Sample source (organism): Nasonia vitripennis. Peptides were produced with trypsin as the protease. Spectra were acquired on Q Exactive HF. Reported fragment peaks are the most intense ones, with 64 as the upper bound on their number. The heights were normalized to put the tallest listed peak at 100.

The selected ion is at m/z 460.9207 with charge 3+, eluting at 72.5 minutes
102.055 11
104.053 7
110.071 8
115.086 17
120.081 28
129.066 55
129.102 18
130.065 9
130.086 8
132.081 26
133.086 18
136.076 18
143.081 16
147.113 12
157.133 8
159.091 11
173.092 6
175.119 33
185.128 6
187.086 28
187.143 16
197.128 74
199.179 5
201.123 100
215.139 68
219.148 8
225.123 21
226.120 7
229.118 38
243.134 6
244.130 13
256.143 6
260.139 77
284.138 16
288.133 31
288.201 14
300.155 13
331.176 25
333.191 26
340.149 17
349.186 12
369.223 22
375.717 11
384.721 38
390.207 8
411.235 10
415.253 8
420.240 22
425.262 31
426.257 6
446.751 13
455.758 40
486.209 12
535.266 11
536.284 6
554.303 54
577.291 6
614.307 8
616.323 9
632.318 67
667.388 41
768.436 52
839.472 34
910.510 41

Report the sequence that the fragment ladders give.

The 3+ precursor ion, m/z 460.9207, has neutral mass 1379.740 Da.

y series, reading in from the C-terminus, initial value water plus a proton (19.018):
y1 175.119: +156.101 = R
y2 288.201: +113.082 = L/I
y3 425.262: +137.061 = H
y4 554.303: +129.041 = E
y5 667.388: +113.085 = L/I
y6 768.436: +101.048 = T
y7 839.472: +71.036 = A
y8 910.510: +71.038 = A
How far from the last y ion to MH+? 470.24 = a stretch that the mass alone does not identify

Together the steps give [gap 470.24]AATLEHLR, with each open stretch written as its mass. Any L could be I.

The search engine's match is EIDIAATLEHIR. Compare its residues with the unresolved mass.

EIDI accounts for the 470.24 gap (calc. 470.238).
Its calculated mass is 1379.741 Da, and the precursor gives 1379.740.

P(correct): 0.99
Interpreted peaks: a1 at 102.055 | immonium H at 110.071 | y1 at 175.119 | a2 at 215.139 | b2-H2O at 225.123 | internal AAT-H2O at 226.120 | b2 at 243.134 | internal AAT at 244.130 | y2 at 288.201 | internal DIA at 300.155 | b3-H2O at 340.149 | y6-H2O²⁺ at 375.717 | y6²⁺ at 384.721 | y7-H2O²⁺ at 411.235 | y7²⁺ at 420.240 | y3 at 425.262 | y8-H2O²⁺ at 446.751 | y8²⁺ at 455.758 | y4 at 554.303 | y5 at 667.388 | y6 at 768.436 | y7 at 839.472 | y8 at 910.510